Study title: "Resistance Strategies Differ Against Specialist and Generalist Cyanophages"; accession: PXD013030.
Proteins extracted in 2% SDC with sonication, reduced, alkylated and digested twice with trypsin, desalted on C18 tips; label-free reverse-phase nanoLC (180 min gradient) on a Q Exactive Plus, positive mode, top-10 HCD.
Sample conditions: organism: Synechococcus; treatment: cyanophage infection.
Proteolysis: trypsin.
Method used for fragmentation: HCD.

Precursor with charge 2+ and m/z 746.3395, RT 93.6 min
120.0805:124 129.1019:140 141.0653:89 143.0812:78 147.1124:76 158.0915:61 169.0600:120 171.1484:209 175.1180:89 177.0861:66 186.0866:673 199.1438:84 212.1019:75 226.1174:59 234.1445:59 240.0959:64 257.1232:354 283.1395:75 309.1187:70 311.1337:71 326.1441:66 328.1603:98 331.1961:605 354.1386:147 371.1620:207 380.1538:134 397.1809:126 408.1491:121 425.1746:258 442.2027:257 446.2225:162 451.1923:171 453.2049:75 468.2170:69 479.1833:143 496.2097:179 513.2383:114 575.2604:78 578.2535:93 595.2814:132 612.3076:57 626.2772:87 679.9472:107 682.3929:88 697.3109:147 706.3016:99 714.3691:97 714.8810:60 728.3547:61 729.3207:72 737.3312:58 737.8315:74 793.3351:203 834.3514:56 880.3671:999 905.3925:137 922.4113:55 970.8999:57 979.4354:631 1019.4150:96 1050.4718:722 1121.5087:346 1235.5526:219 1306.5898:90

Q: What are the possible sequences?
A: ANANAAVSSMEDPSK
Confidence: 0.99
Other candidates: none found

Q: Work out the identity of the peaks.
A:
129.1019	y1-H2O
143.0812	AA internal
147.1124	y1
158.0915	a2
169.0600	b2-NH3
186.0866	b2
234.1445	y2
240.0959	b3-NH3
257.1232	b3
328.1603	ANAA internal
331.1961	y3
354.1386	b4-NH3
371.1620	b4
425.1746	b5-NH3
442.2027	b5
446.2225	y4
496.2097	b6-NH3
513.2383	b6
575.2604	y5
595.2814	b7-NH3
612.3076	b7
706.3016	y6
737.3312	precursor-H2O++
737.8315	precursor-H2O++ isotope
793.3351	y7
880.3671	y8
979.4354	y9
1050.4718	y10
1121.5087	y11
1235.5526	y12
1306.5898	y13